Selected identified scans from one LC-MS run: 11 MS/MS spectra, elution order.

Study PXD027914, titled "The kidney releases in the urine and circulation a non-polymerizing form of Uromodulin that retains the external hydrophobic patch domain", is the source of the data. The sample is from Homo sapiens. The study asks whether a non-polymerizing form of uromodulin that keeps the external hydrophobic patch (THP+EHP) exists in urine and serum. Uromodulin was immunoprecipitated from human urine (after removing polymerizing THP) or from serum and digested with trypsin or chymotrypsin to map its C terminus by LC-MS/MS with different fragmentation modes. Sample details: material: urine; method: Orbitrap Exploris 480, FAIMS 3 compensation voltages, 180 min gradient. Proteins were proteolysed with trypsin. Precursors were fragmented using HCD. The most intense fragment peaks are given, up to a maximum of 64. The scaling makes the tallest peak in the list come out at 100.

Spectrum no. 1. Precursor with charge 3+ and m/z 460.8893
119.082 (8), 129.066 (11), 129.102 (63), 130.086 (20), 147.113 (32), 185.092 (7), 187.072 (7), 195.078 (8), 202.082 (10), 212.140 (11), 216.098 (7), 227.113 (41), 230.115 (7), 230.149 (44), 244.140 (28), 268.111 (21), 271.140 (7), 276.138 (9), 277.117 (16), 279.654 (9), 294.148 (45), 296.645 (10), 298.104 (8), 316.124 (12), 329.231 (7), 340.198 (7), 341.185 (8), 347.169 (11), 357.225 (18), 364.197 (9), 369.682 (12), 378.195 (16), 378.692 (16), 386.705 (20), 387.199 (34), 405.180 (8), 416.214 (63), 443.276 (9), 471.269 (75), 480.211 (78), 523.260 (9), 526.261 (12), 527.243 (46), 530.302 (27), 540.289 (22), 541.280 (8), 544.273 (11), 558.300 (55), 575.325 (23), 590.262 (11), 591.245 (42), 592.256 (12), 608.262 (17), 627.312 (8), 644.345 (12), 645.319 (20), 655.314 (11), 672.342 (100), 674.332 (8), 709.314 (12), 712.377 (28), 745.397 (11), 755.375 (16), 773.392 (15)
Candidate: SRLNSNTQGEM(+15.99)K
Match confidence: confident
Could also be: nothing close
Mods: oxidation on M11 | Formula: C53H93N19O22S | Monoisotopic mass: 1379.6463 Da | Species: Homo sapiens
Peak assignments: 129.102 [y1-H2O], 130.086 [y1-NH3], 147.113 [y1], 187.072 [GE internal], 202.082 [NS internal], 216.098 [NT internal], 227.113 [b2-NH3], 230.115 [TQ internal], 230.149 [y2-CH4SO], 244.140 [b2], 271.140 [b5-NH3++], 276.138 [y2-H2O], 277.117 [y2-NH3], 279.654 [b5++], 294.148 [y2], 316.124 [NSN internal], 329.231 [a3], 340.198 [b3-NH3], 357.225 [b3], 378.195 [b7-H2O++], 387.199 [b7++], 405.180 [y3-H2O], 416.214 [y4-CH4SO], 443.276 [a4], 471.269 [b4], 480.211 [y4], 530.302 [a5], 540.289 [b5-H2O], 541.280 [b5-NH3], 544.273 [y5-CH4SO], 558.300 [b5], 590.262 [y5-H2O], 591.245 [y5-NH3], 608.262 [y5], 644.345 [a6], 645.319 [y6-CH4SO], 655.314 [b6-NH3], 672.342 [b6], 709.314 [y6], 745.397 [a7], 755.375 [b7-H2O], 773.392 [b7]

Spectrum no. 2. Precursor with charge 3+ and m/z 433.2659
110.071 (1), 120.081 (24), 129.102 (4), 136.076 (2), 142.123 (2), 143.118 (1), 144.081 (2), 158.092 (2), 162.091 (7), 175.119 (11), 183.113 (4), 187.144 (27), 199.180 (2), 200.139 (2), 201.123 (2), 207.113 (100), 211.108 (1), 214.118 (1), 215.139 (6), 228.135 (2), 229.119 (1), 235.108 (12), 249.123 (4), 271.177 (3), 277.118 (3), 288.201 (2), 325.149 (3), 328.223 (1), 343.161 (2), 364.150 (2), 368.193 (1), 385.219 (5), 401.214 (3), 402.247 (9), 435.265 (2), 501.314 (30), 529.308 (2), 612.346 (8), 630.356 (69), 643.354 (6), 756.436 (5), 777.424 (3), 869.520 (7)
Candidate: TITILINKPER
Match confidence: confident
Could also be: nothing close
Mods: none | Formula: C58H104N16O17 | Monoisotopic mass: 1296.7765 Da | Species: Homo sapiens
Peak assignments: 158.092 [y1-NH3], 175.119 [y1], 187.144 [a2], 215.139 [b2], 401.214 [y3], 435.265 [y7++], 529.308 [y4], 643.354 [y5], 756.436 [y6], 869.520 [y7]
Probably co-isolated: SFEVNLR [z=2] - 235.108 [b2], 288.201 [y2], 364.150 [b3], 402.247 [y3], 501.314 [y4], 630.356 [y5], 777.424 [y6]

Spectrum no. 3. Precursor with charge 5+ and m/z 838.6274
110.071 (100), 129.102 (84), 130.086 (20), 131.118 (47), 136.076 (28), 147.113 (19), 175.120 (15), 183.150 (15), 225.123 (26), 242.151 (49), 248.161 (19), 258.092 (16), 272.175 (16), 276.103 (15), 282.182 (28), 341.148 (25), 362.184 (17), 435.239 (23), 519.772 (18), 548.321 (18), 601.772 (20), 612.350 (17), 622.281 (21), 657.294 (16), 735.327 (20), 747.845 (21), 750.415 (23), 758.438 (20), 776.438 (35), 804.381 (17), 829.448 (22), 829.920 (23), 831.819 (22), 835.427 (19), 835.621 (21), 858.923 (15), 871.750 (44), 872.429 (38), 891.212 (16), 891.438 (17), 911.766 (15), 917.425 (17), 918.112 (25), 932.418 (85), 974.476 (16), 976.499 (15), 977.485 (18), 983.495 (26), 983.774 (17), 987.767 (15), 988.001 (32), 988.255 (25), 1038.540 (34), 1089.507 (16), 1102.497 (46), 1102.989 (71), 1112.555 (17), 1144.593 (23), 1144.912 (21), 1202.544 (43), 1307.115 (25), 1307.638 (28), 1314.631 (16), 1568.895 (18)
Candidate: LQGSMLKPSSLVVVHPLAKPGADPC(+57.02)LYQNGGC(+57.02)EHIC(+57.02)KK
Match confidence: fairly confident
Could also be: nothing close
Mods: carbamidomethylation on C25, carbamidomethylation on C32 and carbamidomethylation on C36 | Formula: C182H298N52O53S4 | Monoisotopic mass: 4188.1105 Da | Species: Homo sapiens
Peak assignments: 110.071 [Imm-H], 129.102 [y1-H2O], 130.086 [y1-NH3], 136.076 [Imm-Y], 147.113 [y1], 225.123 [b2-NH3], 242.151 [b2], 258.092 [GSM-H2O internal], 276.103 [GSM internal], 282.182 [PLA internal], 341.148 [PGAD internal], 435.239 [y3], 548.321 [y4], 601.772 [y10++], 612.350 [b12-H2O++], 657.294 [y11-NH3++], 735.327 [y19+++], 871.750 [y23+++], 917.425 [y24+++], 932.418 [y15++], 983.495 [y26+++], 1102.497 [y19++], 1102.989 [y19++ 13C], 1202.544 [y10], 1307.115 [y23++]

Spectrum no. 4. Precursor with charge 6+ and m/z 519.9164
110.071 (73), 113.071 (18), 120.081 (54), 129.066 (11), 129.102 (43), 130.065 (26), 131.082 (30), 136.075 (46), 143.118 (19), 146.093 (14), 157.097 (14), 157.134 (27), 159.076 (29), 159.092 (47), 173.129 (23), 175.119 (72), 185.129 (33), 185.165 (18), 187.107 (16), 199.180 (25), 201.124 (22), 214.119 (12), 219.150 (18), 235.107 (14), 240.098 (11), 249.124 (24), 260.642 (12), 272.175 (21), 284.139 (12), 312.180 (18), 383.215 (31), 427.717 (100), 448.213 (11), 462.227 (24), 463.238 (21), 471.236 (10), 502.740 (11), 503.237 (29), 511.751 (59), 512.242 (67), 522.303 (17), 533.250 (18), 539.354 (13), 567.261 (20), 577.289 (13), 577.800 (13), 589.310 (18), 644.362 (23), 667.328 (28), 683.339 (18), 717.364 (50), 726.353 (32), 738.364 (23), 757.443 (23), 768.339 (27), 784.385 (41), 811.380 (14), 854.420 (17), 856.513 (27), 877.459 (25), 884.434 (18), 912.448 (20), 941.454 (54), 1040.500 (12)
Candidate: ASTDTM(+15.99)GRPC(+57.02)LPWNSATVLQQTYHAHR
Match confidence: fairly confident
Could also be: nothing close
Mods: oxidation on M6 and carbamidomethylation on C10 | Formula: C132H204N42O42S2 | Monoisotopic mass: 3113.4560 Da | Species: Homo sapiens
Peak assignments: 110.071 [Imm-H], 131.082 [a2], 136.075 [Imm-Y], 159.076 [b2], 159.092 [Imm-W], 175.119 [y1], 260.642 [y4++], 312.180 [y2], 383.215 [y3], 448.213 [y7-NH3++], 511.751 [y8-H2O++], 512.242 [y8-NH3++], 683.339 [y5], 784.385 [y6], 912.448 [y7], 1040.500 [y8]

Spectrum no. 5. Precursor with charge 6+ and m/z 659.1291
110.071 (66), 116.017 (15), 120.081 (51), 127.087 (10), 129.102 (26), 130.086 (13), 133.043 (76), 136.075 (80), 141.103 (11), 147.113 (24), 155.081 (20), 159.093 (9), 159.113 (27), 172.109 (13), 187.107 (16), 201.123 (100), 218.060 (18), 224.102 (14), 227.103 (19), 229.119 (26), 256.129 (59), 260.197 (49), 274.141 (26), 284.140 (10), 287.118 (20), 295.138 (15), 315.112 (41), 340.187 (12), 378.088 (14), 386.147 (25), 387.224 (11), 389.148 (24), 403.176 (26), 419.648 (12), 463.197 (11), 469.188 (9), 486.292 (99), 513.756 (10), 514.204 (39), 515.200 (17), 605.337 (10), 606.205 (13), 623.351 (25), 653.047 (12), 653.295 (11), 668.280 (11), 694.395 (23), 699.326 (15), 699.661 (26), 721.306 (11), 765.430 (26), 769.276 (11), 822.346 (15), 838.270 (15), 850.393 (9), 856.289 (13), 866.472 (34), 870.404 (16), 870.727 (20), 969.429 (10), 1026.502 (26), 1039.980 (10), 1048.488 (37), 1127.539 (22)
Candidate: DLC(+57.02)GC(+57.02)YSVSSVLPGC(+57.02)AQPWNHGETFTC(+57.02)TAAHPELK
Match confidence: fairly confident
Could also be: nothing close
Mods: carbamidomethylation on C3, carbamidomethylation on C5, carbamidomethylation on C15 and carbamidomethylation on C27 | Formula: C169H253N47O55S4 | Monoisotopic mass: 3948.7328 Da
Peak assignments: 110.071 [Imm-H], 120.081 [Imm-F], 127.087 [PG-CO internal], 129.102 [y1-H2O], 130.086 [y1-NH3], 133.043 [Imm-C(cam)], 136.075 [Imm-Y], 147.113 [y1], 155.081 [PG internal], 159.093 [Imm-W], 159.113 [SV-CO internal], 187.107 [SV internal], 201.123 [a2], 218.060 [C(+57.02)G internal], 227.103 [PE internal], 229.119 [b2], 256.129 [SVS-H2O internal], 260.197 [y2], 274.141 [SVS internal], 284.140 [PW internal], 315.112 [PGC(+57.02) internal], 340.187 [PEL internal], 378.088 [C(+57.02)GC(+57.02) internal], 386.147 [PGC(+57.02)A internal], 387.224 [SSVL internal], 389.148 [b3], 486.292 [y4], 513.756 [y9++], 514.204 [PGC(+57.02)AQ internal], 605.337 [y5-H2O], 606.205 [b5], 623.351 [y5], 694.395 [y6], 699.326 [y18+++], 699.661 [y18+++ 13C], 721.306 [PWNHGE internal], 765.430 [y7], 856.289 [b7], 866.472 [y8], 870.404 [y23+++], 1026.502 [y9], 1039.980 [y18-NH3++], 1048.488 [y18++], 1127.539 [y10]

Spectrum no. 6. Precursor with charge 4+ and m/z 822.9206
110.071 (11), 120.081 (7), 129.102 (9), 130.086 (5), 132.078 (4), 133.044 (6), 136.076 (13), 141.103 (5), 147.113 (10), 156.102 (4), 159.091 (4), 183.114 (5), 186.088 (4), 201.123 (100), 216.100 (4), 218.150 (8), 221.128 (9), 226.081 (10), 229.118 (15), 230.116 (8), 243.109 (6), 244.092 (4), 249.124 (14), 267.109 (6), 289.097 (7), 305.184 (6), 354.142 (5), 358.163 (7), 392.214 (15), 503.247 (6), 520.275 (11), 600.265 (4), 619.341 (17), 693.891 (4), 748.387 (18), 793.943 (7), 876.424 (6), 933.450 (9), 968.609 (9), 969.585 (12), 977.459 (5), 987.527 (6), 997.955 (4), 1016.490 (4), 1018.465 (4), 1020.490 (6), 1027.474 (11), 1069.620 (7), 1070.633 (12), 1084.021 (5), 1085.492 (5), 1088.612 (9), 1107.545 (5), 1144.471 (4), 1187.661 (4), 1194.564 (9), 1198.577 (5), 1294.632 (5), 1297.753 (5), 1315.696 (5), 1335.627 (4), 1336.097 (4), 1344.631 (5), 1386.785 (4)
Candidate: TSETINPTDGSVIC(+57.02)QVSLAQVTDVDKAVAAAK
Match confidence: fairly confident
Could also be: nothing close
Mods: carbamidomethylation on C14 | Formula: C138H234N38O52S | Monoisotopic mass: 3287.6555 Da | Species: Homo sapiens
Peak assignments: 129.102 [y1-H2O], 130.086 [y1-NH3], 133.044 [Imm-C(cam)], 147.113 [y1], 201.123 [y2-NH3], 218.150 [y2], 693.891 [y14++], 793.943 [y16++], 987.527 [y19++], 1085.492 [b11-H2O], 1088.612 [y11], 1187.661 [y12], 1315.696 [y13], 1386.785 [y14]

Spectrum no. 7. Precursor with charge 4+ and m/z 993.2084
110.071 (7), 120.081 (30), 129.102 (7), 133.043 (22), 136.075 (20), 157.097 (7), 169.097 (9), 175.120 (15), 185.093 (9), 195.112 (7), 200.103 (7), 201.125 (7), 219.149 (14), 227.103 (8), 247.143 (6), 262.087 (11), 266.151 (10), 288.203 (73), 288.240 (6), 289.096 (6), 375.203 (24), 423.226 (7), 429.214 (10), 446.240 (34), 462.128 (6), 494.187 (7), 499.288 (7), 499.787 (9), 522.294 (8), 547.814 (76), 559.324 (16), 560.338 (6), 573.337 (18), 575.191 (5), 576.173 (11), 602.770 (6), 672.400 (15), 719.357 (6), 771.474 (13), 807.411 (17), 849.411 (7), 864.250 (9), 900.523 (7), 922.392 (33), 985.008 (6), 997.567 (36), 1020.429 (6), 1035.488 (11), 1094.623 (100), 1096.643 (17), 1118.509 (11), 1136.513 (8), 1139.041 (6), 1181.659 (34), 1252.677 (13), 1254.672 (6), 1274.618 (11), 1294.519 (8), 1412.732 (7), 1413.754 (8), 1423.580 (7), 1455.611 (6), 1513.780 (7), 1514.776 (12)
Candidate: FVQAIC(+57.02)EGDDC(+57.02)QPPAYTYNNITC(+57.02)ASPPEVVGLDLR
Match confidence: confident
Could also be: nothing close
Mods: carbamidomethylation on C6, carbamidomethylation on C11 and carbamidomethylation on C23 | Formula: C171H261N45O58S3 | Monoisotopic mass: 3968.8019 Da | Species: Homo sapiens
Peak assignments: 120.081 [Imm-F], 129.102 [VG-CO internal], 133.043 [Imm-C(cam)], 136.075 [Imm-Y], 157.097 [VG internal], 169.097 [PA internal], 175.120 [y1], 185.093 [SP internal], 195.112 [PP internal], 200.103 [QA internal], 219.149 [a2], 227.103 [PE internal], 247.143 [b2], 262.087 [TC(+57.02) internal], 266.151 [PPA internal], 288.203 [y2], 289.096 [C(+57.02)Q internal], 375.203 [b3], 423.226 [PPEV internal], 429.214 [b4-NH3], 446.240 [b4], 462.128 [C(+57.02)EGD internal], 499.288 [y9++], 522.294 [PPEVV internal], 547.814 [y10++], 559.324 [b5], 573.337 [y5], 672.400 [y6], 719.357 [b6], 771.474 [y7], 900.523 [y8], 997.567 [y9], 1094.623 [y10], 1181.659 [y11], 1252.677 [y12], 1412.732 [y13], 1423.580 [b12], 1513.780 [y14], 1514.776 [y14 13C]

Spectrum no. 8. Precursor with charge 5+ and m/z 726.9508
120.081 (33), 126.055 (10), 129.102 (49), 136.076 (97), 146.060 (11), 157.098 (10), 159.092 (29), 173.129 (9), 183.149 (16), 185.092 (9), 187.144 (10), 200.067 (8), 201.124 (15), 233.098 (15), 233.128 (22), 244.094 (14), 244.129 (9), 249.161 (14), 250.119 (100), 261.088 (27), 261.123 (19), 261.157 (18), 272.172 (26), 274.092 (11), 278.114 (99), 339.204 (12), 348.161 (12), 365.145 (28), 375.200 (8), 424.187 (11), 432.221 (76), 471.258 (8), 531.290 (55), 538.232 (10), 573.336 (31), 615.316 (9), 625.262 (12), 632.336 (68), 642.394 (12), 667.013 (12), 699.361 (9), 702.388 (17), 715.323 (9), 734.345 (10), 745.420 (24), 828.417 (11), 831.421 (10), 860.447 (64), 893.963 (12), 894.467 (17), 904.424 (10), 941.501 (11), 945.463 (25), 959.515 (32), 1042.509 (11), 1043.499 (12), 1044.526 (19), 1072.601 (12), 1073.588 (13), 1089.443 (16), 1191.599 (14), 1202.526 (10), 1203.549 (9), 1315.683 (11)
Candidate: YLC(+57.02)GAHSDGQLQEGSPIQAWQLFVNEESTIPR
Match confidence: fairly confident
Could also be: nothing close
Mods: carbamidomethylation on C3 | Formula: C159H240N44O52S | Monoisotopic mass: 3629.7209 Da | Species: Homo sapiens
Peak assignments: 120.081 [Imm-F], 136.076 [Imm-Y], 159.092 [Imm-W], 249.161 [a2], 272.172 [y2], 339.204 [PIQ internal], 573.336 [y5], 831.421 [y7], 945.463 [y8], 1044.526 [y9], 1089.443 [b10], 1191.599 [y10], 1202.526 [b11]
Probably co-isolated: NYSPYYNTIDDLKDQIVDLTVGNNK [z=4] - 261.157 [y2], 278.114 [b2], 365.145 [b3], 375.200 [y3], 432.221 [y4], 531.290 [y5], 625.262 [b5], 632.336 [y6], 745.420 [y7], 860.447 [y8], 959.515 [y9], 1072.601 [y10], 1315.683 [y12]

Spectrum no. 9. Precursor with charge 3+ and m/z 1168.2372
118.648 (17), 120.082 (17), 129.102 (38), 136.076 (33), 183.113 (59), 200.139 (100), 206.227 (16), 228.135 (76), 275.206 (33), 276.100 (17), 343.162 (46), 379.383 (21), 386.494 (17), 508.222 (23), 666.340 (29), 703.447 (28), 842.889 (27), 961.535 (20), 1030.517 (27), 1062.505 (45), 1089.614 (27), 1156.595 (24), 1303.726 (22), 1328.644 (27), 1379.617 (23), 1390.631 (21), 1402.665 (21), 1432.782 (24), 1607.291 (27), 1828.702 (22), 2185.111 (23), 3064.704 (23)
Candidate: QVLDNLTM(+15.99)EKSDLEM(+15.99)QYETLQEELMALKK
Match confidence: fairly confident
Could also be: nothing close
Mods: oxidation on M8 and oxidation on M15 | Formula: C149H248N36O54S3 | Monoisotopic mass: 3501.6929 Da | Species: Homo sapiens
Peak assignments: 129.102 [y1-H2O], 136.076 [Imm-Y], 200.139 [a2], 228.135 [b2], 275.206 [y2], 276.100 [M(+15.99)Q internal], 343.162 [LDN internal], 666.340 [b6-NH3], 703.447 [y6], 961.535 [y8], 1089.614 [y9], 1303.726 [y11], 1390.631 [b12], 1432.782 [y12]

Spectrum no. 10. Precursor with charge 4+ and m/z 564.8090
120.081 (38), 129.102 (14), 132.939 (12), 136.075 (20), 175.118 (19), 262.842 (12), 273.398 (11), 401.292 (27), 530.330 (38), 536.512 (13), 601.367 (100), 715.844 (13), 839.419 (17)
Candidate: VPEGLEDVSKYPDLIAELLR
Match confidence: fairly confident
Could also be: nothing close
Mods: none | Formula: C102H166N24O33 | Monoisotopic mass: 2255.2049 Da | Species: Homo sapiens
Peak assignments: 136.075 [Imm-Y], 175.118 [y1], 401.292 [y3], 530.330 [y4], 601.367 [y5], 839.419 [b8]

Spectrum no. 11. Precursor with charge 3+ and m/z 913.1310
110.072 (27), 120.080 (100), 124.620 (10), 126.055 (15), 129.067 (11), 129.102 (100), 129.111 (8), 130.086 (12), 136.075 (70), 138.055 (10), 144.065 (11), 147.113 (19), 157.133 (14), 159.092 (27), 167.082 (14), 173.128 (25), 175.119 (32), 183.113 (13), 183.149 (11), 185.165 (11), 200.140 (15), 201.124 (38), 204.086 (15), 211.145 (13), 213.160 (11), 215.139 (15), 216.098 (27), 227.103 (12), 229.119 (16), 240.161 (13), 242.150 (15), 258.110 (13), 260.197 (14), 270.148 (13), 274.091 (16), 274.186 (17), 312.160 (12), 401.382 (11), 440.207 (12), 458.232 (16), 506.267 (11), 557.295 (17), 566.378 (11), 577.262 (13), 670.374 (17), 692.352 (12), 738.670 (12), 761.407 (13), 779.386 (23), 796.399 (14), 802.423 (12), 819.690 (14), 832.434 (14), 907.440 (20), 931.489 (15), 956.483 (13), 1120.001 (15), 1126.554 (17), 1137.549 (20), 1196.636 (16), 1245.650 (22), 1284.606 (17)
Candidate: TGGLEVLLNQEVLSFTEQSWMDLK
Match confidence: fairly confident
Could also be: nothing close
Mods: none | Formula: C122H193N29O40S | Monoisotopic mass: 2736.3680 Da | Species: Homo sapiens
Peak assignments: 120.080 [Imm-F], 129.102 [y1-H2O], 130.086 [y1-NH3], 147.113 [y1], 159.092 [Imm-W], 216.098 [b3], 260.197 [y2], 440.207 [b5-H2O], 458.232 [b5], 506.267 [y4], 557.295 [b6], 670.374 [b7], 692.352 [y5], 779.386 [y6], 907.440 [y7], 1284.606 [y10]